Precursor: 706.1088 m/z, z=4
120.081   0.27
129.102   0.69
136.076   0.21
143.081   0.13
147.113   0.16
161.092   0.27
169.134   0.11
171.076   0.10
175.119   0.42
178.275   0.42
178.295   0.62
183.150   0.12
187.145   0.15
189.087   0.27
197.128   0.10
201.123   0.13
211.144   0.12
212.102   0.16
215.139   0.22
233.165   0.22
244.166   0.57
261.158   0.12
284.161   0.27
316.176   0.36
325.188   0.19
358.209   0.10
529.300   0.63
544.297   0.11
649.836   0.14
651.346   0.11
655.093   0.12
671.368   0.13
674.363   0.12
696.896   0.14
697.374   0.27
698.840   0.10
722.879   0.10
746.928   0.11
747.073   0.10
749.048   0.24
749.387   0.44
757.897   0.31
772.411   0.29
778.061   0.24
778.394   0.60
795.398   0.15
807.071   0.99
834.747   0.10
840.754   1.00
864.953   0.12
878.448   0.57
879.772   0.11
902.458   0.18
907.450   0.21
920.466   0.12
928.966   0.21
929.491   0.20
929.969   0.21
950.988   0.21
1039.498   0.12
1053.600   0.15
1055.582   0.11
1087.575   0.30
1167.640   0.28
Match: TSLTSSMGRPMTGTIQDGVARPMTAVR
Chance of being right: 90%
Backbone bonds with an ion: 9 of 26
Observed mass: 2820.406 Da
Order taken from the database: T1-S2, S6-R9, M11-D17, G18-R21, P22-V26
Matched peaks: {"a2": 161.092, "b2-H2O": 171.076, "y1": 175.119, "internal LT-CO": 187.145, "b2": 189.087, "internal LT-H2O": 197.128, "internal SL": 201.123, "internal LT": 215.139, "b3-H2O": 284.161, "y10²⁺": 529.300, "y6": 674.363, "y22³⁺": 778.061, "y22³⁺ M+1": 778.394, "y23³⁺": 807.071, "y24³⁺": 840.754, "y25³⁺": 878.448, "y17²⁺": 902.458, "y18²⁺": 950.988}

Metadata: Source organism: Mus musculus. The sample: material: chromatoid body from testis; genotype: Smg6 germ-cell conditional knockout (Ngn3-Cre); extract: DDX4 immunoprecipitation (chromatoid body isolation). Peptides were generated by digestion with trypsin. Data were collected with HCD fragmentation on LTQ Orbitrap Elite.